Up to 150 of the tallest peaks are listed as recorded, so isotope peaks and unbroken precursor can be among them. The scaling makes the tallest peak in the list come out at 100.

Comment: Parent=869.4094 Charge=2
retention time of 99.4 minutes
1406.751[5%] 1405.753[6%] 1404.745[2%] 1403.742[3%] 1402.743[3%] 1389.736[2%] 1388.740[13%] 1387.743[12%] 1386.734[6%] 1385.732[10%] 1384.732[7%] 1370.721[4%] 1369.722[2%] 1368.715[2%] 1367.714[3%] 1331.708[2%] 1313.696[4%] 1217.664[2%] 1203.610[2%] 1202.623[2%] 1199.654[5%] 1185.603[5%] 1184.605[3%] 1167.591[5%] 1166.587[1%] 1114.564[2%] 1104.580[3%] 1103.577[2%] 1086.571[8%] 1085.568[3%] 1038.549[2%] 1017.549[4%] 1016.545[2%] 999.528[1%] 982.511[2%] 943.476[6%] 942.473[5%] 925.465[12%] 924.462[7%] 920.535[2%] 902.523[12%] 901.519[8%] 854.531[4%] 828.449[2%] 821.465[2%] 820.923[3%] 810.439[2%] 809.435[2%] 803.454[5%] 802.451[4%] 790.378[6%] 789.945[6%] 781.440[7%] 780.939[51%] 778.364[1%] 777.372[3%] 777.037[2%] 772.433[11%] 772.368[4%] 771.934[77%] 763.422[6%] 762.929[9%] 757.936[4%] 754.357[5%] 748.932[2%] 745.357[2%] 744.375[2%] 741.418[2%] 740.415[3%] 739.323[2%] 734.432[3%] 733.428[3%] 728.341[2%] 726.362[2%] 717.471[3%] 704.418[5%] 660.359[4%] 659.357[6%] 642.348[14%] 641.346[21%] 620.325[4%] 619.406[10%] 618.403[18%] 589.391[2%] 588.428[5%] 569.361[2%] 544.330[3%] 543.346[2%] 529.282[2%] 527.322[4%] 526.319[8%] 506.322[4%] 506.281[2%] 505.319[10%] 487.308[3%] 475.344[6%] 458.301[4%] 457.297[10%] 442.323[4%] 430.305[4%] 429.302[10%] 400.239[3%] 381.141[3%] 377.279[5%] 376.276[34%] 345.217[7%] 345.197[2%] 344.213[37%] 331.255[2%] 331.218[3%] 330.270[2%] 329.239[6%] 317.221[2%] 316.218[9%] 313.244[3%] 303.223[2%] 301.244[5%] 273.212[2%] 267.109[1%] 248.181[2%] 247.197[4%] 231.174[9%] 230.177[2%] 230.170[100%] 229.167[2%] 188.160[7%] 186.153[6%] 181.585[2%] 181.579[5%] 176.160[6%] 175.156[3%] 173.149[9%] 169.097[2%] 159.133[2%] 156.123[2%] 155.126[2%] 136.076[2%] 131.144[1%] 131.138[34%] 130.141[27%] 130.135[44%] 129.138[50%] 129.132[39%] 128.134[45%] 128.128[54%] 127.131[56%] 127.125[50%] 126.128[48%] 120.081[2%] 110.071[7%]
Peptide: (+229.16)-NIS(+79.97)DVS(+79.97)DIEK(+229.16) (0.99)
Chemical formula: C62[13C]8H120N14[15N]2O30P2
Explained intensity: 59%
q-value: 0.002
Protein match: Uncharacterized protein PF3D7_1120000 (PF11_0207, Q8IIG7)
Protein's organism: Plasmodium falciparum
Precursor neutral mass: 1736.804 Da
Order taken from the database: S3-D4, V5-S6
Annotation: 230.170 [intact tag] | 127.131 [reporter ion] | 128.128 [reporter ion] | 127.125 [reporter ion] | 129.138 [reporter ion] | 126.128 [reporter ion] | 128.134 [reporter ion] | 130.135 [reporter ion] | 129.132 [reporter ion] | 344.213 [b1] | 131.138 [reporter ion] | 376.276 [y1] | 130.141 [reporter ion] | 641.346 [b4-H3PO4] | 618.403 [y3] | 642.348 [b4-H3PO4 isotope] | 619.406 [y3 isotope] | 505.319 [y2] | 429.302 [a2] | 457.297 [b2] | 231.174 [intact tag isotope] | 316.218 [a1] | 901.519 [y6-H3PO4] | 526.319 [b3-H3PO4] | 345.217 [b1 isotope] | 377.279 [y1 isotope] | 802.451 [y5-H3PO4] | 430.305 [a2 isotope] | 506.322 [y2 isotope] | 458.301 [b2 isotope] | 527.322 [b3-H3PO4 isotope] | 733.428 [y4] | 487.308 [y2-H2O] | 734.432 [y4 isotope] | 740.415 [b5-H3PO4] | 1016.545 [y7-H3PO4] | 741.418 [b5-H3PO4 isotope] | 317.221 [a1 isotope] | 739.323 [b4] | 131.144 [reporter ion]

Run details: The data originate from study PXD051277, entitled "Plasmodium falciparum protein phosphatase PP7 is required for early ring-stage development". organism=Plasmodium falciparum 3D7. Sample conditions: strain: 3D7 DiCre PP7-HA:loxP; material: schizonts (saponin-lysed parasite pellet); medium: RPMI 1640 with Albumax II in human erythrocytes; extract: SMOAC phosphopeptide enrichment, basic reversed-phase fractionation; tmt channels: vehicle (DMSO) vs rapamycin-induced PP7 disruption, 5 each; fraction: fraction 4. The proteins underwent trypsin digestion. Tandem mass spectra were obtained on Orbitrap Eclipse by means of HCD fragmentation.